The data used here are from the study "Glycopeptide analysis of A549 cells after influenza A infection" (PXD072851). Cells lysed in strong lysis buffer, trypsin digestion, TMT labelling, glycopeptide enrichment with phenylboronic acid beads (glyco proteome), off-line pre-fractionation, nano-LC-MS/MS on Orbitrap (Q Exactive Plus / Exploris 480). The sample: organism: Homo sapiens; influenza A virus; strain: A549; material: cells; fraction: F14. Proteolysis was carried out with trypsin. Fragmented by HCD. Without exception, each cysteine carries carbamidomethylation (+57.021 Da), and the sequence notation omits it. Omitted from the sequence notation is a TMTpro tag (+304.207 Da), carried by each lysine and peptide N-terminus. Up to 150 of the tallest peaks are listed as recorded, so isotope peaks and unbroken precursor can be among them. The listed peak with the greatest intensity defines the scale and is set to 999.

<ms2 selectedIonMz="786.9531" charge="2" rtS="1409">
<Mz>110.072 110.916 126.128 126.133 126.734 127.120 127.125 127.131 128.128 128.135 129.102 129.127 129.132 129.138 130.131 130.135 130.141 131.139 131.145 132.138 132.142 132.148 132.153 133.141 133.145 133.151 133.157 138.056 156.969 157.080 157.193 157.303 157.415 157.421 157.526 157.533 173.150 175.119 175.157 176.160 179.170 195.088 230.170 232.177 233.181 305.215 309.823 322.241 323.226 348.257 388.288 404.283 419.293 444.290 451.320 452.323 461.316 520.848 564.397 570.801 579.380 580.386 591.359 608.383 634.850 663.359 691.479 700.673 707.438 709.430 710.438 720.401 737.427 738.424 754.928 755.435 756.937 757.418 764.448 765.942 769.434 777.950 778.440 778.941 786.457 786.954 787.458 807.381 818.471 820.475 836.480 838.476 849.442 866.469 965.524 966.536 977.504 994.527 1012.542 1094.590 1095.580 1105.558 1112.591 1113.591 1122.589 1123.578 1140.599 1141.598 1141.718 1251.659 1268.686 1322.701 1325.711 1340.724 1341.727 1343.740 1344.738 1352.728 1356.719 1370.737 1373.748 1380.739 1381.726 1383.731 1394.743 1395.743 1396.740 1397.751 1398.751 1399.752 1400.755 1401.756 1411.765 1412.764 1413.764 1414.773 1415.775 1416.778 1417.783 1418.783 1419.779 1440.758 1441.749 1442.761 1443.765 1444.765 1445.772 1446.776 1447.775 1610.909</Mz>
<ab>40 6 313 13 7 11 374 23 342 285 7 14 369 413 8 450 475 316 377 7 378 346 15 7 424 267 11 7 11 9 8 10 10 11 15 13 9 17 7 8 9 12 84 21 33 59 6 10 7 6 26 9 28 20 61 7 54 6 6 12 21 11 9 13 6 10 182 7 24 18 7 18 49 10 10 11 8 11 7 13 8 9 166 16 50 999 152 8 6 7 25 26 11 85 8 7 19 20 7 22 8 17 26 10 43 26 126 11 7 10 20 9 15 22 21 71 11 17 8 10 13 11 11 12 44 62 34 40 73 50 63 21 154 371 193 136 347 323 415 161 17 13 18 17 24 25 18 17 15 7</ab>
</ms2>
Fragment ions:
m/z 451.32: y1
m/z 579.38: y2
m/z 707.44: y3
m/z 836.48: y4
m/z 965.52: y5
m/z 1112.59: y6
m/z 461.32: b1
m/z 608.38: b2
m/z 737.43: b3
m/z 866.47: b4
m/z 994.53: b5
m/z 1122.59: b6
m/z 818.47: y4-H2O
m/z 1094.59: y6-H2O
m/z 591.36: b2-NH3
m/z 720.40: b3-NH3
m/z 849.44: b4-NH3
m/z 977.50: b5-NH3
m/z 1105.56: b6-NH3
m/z 709.43: a3
m/z 838.48: a4
m/z 966.54: a5
m/z 777.95: prec-H2O²⁺
m/z 778.44: prec-NH3²⁺
m/z 786.95: prec²⁺
m/z 305.22: intact tag
m/z 126.13: tag reporter
m/z 126.13: tag reporter
m/z 127.12: tag reporter
m/z 127.13: tag reporter
m/z 127.13: tag reporter
m/z 128.13: tag reporter
m/z 128.14: tag reporter
m/z 129.13: tag reporter
m/z 129.13: tag reporter
m/z 129.14: tag reporter
m/z 130.13: tag reporter
m/z 130.14: tag reporter
m/z 130.14: tag reporter
m/z 131.14: tag reporter
m/z 131.15: tag reporter
m/z 132.14: tag reporter
m/z 132.14: tag reporter
m/z 132.15: tag reporter
m/z 132.15: tag reporter
m/z 133.14: tag reporter
m/z 133.15: tag reporter
m/z 133.15: tag reporter
m/z 133.16: tag reporter
m/z 452.32: y1+i
m/z 580.39: y2+i
m/z 710.44: a3+i
m/z 738.42: b3+i
m/z 778.94: prec-NH3²⁺+i
m/z 787.46: prec²⁺+i
m/z 1113.59: y6+i
Candidate peptides:
  RFEEQQK: confident
Chemical formula: C57[13C]14H115N15[15N]4O20; Matched intensity: 65%; Bond coverage: 6 of 6; Protein: Zinc finger CCHC domain-containing protein 8 (ZCCHC8, Q6NZY4); Residues: 122-128; Taxon: Homo sapiens; Order not shown by the fragments: none